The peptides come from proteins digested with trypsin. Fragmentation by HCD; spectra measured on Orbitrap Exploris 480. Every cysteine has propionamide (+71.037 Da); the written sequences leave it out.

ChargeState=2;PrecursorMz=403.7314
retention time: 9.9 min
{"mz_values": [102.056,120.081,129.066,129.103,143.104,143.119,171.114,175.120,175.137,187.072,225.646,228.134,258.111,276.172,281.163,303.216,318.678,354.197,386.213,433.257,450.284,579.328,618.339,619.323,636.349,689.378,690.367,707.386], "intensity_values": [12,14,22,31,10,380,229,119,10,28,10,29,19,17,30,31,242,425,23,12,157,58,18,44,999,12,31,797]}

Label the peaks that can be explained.
175.120	y1
303.216	y2
450.284	y3
579.328	y4
636.349	y5
318.678	y5^2+
707.386	y6
354.197	y6^2+
171.114	b2
228.134	b3
433.257	y3-NH3
281.163	y4-H2O^2+
618.339	y5-H2O
619.323	y5-NH3
689.378	y6-H2O
690.367	y6-NH3
143.119	a2
129.066	internal-AG
187.072	internal-GE
258.111	internal-AGE
276.172	internal-FK
102.056	Imm-E
120.081	Imm-F

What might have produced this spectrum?
1) VAGEFKR, very strong, 99%